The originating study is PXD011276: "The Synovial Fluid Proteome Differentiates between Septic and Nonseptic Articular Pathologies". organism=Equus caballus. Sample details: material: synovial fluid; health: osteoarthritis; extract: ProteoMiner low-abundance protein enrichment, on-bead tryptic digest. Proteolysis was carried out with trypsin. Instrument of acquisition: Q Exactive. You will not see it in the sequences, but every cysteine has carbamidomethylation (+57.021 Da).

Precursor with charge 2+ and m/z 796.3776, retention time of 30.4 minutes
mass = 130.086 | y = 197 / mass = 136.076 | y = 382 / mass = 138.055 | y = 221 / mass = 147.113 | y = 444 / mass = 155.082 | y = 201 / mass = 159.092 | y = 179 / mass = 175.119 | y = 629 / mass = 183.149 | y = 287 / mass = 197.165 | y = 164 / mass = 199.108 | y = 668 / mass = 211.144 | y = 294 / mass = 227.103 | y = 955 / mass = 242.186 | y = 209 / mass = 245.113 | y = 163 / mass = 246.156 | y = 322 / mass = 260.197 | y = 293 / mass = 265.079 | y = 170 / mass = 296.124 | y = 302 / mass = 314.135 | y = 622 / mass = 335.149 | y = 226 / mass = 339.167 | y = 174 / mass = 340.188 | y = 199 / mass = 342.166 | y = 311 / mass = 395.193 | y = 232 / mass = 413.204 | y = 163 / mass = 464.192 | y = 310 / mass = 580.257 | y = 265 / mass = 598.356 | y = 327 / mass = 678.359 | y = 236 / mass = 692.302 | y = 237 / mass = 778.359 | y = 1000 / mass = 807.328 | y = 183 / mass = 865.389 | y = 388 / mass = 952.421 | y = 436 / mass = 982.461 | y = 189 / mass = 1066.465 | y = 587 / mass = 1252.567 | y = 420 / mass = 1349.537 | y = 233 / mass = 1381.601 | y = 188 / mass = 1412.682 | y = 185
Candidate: IPESVNSSPTCCLK
Probability: 0.99
Mods: only the fixed ones
Elemental formula: C65H110N18O24S2
Precursor error: +1.5 ppm
Stretches of unproven order: I1-P2, S4-V5, P9-T10
Explained peaks: y6 (778.359), int PES (314.135), y9 (1066.465), y1 (147.113), y8 (952.421), y11 (1252.567), y7 (865.389), int PES-H2O (296.124), b2 (211.144), y2 (260.197), a2 (183.149), y4 (580.257), y2-H2O (242.186), b3 (340.188), y1-NH3 (130.086), y12 (1381.601), int PESV (413.204)